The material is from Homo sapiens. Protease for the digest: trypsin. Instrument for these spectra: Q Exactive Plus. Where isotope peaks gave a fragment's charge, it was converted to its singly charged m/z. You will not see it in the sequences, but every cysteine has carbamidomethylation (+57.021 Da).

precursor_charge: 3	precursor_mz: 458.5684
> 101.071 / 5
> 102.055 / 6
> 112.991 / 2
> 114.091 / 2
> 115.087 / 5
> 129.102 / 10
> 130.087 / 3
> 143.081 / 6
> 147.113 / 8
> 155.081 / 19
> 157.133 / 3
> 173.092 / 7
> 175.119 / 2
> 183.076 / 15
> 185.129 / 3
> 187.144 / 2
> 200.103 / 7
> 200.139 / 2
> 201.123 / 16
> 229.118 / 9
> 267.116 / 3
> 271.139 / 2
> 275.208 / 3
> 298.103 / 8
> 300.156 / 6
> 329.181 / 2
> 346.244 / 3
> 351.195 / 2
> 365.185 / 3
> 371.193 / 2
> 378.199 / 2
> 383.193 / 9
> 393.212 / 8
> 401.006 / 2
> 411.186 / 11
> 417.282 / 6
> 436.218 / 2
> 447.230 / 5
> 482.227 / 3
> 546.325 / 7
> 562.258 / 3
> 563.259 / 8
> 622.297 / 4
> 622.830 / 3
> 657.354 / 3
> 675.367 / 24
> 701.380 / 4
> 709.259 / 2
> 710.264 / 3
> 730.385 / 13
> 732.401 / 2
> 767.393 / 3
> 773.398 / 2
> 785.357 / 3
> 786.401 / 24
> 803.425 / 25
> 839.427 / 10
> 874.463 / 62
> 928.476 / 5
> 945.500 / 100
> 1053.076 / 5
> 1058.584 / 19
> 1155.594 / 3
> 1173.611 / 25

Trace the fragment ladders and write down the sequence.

The uncharged mass of the precursor at m/z 458.5684 (3+) is 1372.683 Da.

y-ion ladder, read starting at the C-terminus, from H2O plus a proton (19.018):
y1 147.113: +128.095 = K
y2 275.208: +128.095 = K
y3 346.244: +71.036 = A
y4 417.282: +71.038 = A
y5 546.325: +129.043 = E
y6 675.367: +129.042 = E
y7 803.425: +128.058 = Q
y8 874.463: +71.038 = A
y9 945.500: +71.037 = A
y10 1058.584: +113.084 = L/I
y11 1173.611: +115.027 = D
MH+ minus the last y ion: 200.08 = possibly A + E

Sequence with mass gaps: <200.08>DLAAQEEAAKK. Mass does not tell L from I, so L stands for either.

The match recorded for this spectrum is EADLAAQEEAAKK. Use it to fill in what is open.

Gap 200.08 -> EA (200.080)
Whole peptide: calculated 1372.683 Da, measured 1372.683.

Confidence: confident
Peak identities:
y1	147.113
y2	275.208
y3	346.244
y4	417.282
y5	546.325
y6	675.367
y7	803.425
y8	874.463
y9	945.500
y10	1058.584
y11	1173.611
y12^2	622.830
y1-H2O	129.102
y1-NH3	130.087
y6-H2O	657.354
y6-H2O^2	329.181
y7-NH3	786.401
y7-H2O^2	393.212
y9-NH3	928.476
y11-H2O	1155.594
b2-H2O	183.076
b3-H2O	298.103
b4-H2O	411.186
b5-H2O	482.227
a1	102.055
a2	173.092
AA-CO internal	115.087
AA internal	143.081
LA-CO internal	157.133
LA internal	185.129
AQ internal	200.103
AK internal	200.139
DL-CO internal	201.123
DL internal	229.118
AAQ internal	271.139
ADL internal	300.156
ADLA internal	371.193
imm. Q	101.071